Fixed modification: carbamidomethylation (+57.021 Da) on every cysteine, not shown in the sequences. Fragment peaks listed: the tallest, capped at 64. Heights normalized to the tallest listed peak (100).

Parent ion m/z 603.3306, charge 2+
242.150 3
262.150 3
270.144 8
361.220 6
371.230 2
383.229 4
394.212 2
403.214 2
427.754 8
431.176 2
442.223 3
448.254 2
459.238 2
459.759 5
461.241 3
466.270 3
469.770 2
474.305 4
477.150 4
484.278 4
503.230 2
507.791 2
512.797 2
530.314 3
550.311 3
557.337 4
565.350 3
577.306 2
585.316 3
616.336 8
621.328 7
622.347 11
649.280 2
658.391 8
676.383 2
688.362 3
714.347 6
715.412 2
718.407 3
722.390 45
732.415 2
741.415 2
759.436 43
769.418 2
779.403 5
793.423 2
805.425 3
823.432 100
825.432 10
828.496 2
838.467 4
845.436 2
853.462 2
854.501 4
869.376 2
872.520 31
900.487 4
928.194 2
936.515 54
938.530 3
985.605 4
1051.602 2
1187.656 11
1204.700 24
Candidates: {"[Formyl]-GAILTTM[Oxidation]LVSR": "65%"}
Annotated peaks: y7+ at 823.432; y8+ at 936.515; y6+ at 722.390; y7-CH4SO+ at 759.436; y8-CH4SO+ at 872.520; y6-CH4SO+ at 658.391; b3+ at 270.144; y5+ at 621.328; b7-H2O+ at 714.347; y3+ at 361.220; y8-H2O++ at 459.759; y9-CH4SO+ at 985.605; y4+ at 474.305; b4+ at 383.229; b5+ at 484.278; y5-CH4SO+ at 557.337; a3+ at 242.150; b5-H2O+ at 466.270; y2+ at 262.150; y7-H2O+ at 805.425; b6+ at 585.316; int. TM[Oxidation]LV at 461.241; y7-H2O++ at 403.214; b8+ at 845.436

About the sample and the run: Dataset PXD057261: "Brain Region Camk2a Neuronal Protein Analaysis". Derived from Mus musculus. Sample conditions: extract: BONCAT-labelled protein enrichment (DBCO beads). The digesting enzyme was trypsin. The peptides were measured on timsTOF Pro.